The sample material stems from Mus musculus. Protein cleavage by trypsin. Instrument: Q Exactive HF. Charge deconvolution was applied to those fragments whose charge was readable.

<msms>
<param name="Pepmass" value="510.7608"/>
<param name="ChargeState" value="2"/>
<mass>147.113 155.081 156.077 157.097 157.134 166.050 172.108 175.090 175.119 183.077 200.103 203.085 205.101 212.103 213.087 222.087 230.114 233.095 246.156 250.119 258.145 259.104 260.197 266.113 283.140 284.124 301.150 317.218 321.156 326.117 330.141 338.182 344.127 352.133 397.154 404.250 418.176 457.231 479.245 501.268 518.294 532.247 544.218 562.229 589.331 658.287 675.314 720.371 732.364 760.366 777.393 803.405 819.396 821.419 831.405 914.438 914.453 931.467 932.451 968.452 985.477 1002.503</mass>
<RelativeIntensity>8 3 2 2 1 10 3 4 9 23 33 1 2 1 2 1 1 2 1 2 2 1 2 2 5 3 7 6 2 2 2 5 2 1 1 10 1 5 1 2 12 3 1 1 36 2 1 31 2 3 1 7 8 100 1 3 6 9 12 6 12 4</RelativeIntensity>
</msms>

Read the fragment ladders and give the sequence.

A precursor at m/z 510.7608 with charge 2+ means a neutral mass of 1019.507 Da.

y series from the C-terminal end, starting value H2O + H+ (19.018):
y1 147.113: +128.095 = K
y2 260.197: +113.084 = L/I
y3 317.218: +57.021 = G
y4 404.250: +87.032 = S
y5 518.294: +114.044 = N
y6 589.331: +71.037 = A
y7 720.371: +131.040 = M
y8 821.419: +101.048 = T
From the end of the y ladder to the whole peptide (MH+): 199.10 = tentatively A + Q, order unknown

Reading the b ions from the N-terminus, with a proton (1.007) as the start:
b2 200.103: +199.096 = tentatively A + Q, order unknown
b3 301.150: +101.047 = T

From these steps alone: [199.096]TMANSGLK. Leu and Ile weigh the same, so both are written L.

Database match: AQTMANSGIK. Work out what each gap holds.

Gap 199.096 -> AQ (199.096)
Peptide mass: 1019.507 Da (calculated).

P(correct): 99%
Fragment ions:
147.113,y1
172.108,a2
175.090,int. MA-CO
183.077,b2-NH3
200.103,b2
203.085,int. MA
205.101,int. TM-CO
212.103,int. QT-H2O
230.114,int. QT
233.095,int. TM
258.145,int. SGI
259.104,int. NSG
260.197,y2
283.140,b3-H2O
284.124,b3-NH3
301.150,b3
317.218,y3
330.141,int. ANSG
404.250,y4
418.176,int. TMAN
501.268,y5-NH3
518.294,y5
589.331,y6
720.371,y7
803.405,y8-H2O
821.419,y8
931.467,y9-H2O
932.451,y9-NH3